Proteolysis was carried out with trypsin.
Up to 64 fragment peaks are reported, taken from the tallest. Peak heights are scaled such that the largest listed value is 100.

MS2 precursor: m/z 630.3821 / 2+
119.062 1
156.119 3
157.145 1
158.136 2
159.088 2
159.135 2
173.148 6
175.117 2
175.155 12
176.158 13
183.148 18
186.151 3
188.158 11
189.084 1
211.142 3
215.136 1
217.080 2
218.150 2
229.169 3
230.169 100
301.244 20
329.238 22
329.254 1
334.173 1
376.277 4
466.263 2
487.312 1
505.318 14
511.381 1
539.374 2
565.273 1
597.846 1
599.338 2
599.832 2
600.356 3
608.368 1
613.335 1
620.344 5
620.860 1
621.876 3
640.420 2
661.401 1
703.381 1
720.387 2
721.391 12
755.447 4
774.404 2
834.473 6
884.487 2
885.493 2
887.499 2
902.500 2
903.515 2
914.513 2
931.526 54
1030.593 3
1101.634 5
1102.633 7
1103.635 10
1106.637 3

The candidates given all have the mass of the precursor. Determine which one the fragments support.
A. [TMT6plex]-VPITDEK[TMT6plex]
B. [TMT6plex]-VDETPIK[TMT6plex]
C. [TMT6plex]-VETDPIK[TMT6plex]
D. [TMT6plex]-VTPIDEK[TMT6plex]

A, which is [TMT6plex]-VPITDEK[TMT6plex]. b and y ion matches: 12 for A, 5 for B, 5 for C and 9 for D.

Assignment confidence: very high, 99%
Matched peaks: 230.169 (tag ion) | 301.244 (a1) | 329.238 (b1) | 376.277 (y1) | 466.263 (y6^2+) | 505.318 (y2) | 511.381 (a3) | 539.374 (b3) | 620.344 (y3) | 640.420 (b4) | 703.381 (y4-H2O) | 721.391 (y4) | 755.447 (b5) | 834.473 (y5) | 884.487 (b6) | 885.493 (b6 isotope) | 931.526 (y6)